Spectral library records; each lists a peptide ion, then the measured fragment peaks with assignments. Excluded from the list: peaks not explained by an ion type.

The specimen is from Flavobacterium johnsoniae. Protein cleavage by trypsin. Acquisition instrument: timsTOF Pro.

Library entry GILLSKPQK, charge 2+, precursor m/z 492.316
<peaks>
226.119, 2 internal PQ
227.175, 1 internal IL
258.143, 1 y2-NH3+
284.195, 13 b3+
314.209, 2 internal LLS
329.217, 3 internal LSK
350.716, 3 y6++
355.195, 5 y3-NH3+
372.223, 45 y3+
483.308, 2 prec-H2O++
500.320, 18 y4+
569.343, 5 y5-H2O+
570.325, 5 y5-NH3+
587.351, 75 y5+
682.423, 7 y6-H2O+
700.437, 100 y6+
795.510, 6 y7-H2O+
813.518, 97 y7+
837.520, 2 b8+
983.624, 28 prec+
</peaks>
Estimated probability: 99%